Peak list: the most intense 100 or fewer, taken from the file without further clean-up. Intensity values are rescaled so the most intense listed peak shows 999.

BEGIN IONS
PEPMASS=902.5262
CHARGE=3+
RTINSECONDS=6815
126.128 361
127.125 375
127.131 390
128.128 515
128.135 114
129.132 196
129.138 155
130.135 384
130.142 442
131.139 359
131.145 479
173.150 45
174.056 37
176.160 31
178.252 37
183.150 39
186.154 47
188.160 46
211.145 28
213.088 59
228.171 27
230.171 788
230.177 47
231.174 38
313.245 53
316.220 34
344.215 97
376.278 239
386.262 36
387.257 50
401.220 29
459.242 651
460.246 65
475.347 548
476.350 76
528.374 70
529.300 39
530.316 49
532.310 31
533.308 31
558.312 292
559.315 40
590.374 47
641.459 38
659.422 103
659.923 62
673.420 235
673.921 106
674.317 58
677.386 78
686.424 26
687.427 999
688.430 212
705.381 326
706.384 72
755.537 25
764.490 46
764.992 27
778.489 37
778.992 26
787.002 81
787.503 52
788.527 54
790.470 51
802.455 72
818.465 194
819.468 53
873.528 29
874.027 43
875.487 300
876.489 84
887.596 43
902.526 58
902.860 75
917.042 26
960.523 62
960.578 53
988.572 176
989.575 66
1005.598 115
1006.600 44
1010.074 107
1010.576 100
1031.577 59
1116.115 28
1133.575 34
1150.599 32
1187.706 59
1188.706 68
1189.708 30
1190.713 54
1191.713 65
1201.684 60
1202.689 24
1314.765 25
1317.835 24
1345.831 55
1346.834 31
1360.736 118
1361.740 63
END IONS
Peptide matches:
* [TMT6plex]-NDVFLGLK[TMT6plex]PLW[Trp->Kynurenin]SADPDVK[TMT6plex]: 90%
Elemental formula: C117[13C]12H204N25[15N]3O34; Calculated mass: 2704.5408 Da; Bonds covered: 16 of 17; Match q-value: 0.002; Order not fixed by the main ion series: P9-L10
Interpreted peaks: 126.128: tag reporter; 127.125: tag reporter; 127.131: tag reporter; 128.128: tag reporter; 128.135: tag reporter; 129.132: tag reporter; 129.138: tag reporter; 130.135: tag reporter; 130.142: tag reporter; 131.139: tag reporter; 131.145: tag reporter; 183.150: internal PL-CO; 211.145: internal PL; 213.088: internal DP; 230.171: whole tag; 231.174: whole tag isotope; 316.220: a1; 344.215: b1; 376.278: y1; 401.220: internal PLW[Trp->Kynurenin]; 459.242: b2; 460.246: b2 isotope; 475.347: y2; 476.350: y2 isotope; 528.374: internal GLK[TMT6plex]; 530.316: a3; 558.312: b3; 559.315: b3 isotope; 590.374: y3; 641.459: internal LGLK[TMT6plex]; 673.420: b8++; 673.921: b8++ isotope; 674.317: internal PLW[Trp->Kynurenin]SAD; 677.386: a4; 687.427: y4; 688.430: y4 isotope; 705.381: b4; 706.384: b4 isotope; 778.489: b10++; 778.992: b10++ isotope; 790.470: a5; 802.455: y5; 818.465: b5; 819.468: b5 isotope; 873.528: b11++; 874.027: b11++ isotope; 875.487: b6; 876.489: b6 isotope; 902.526: parent+++; 902.860: parent+++ isotope; 917.042: b12++; 960.523: y7; 960.578: a7; 988.572: b7; 989.575: b7 isotope; 1010.074: b14++; 1010.576: b14++ isotope; 1116.115: b16++; 1133.575: y8-NH3; 1150.599: y8; 1317.835: a8; 1345.831: b8; 1346.834: b8 isotope; 1360.736: y10; 1361.740: y10 isotope

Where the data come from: The sample under study is from Desulfitobacterium hafniense DCB-2. Experimental condition: strain: DCB-2; material: cells; extract: OFF-Gel peptide fraction; fraction: 02. Protein digestion was performed with trypsin. Mass spectrometer: Orbitrap Fusion Lumos. Fragmentation method: HCD.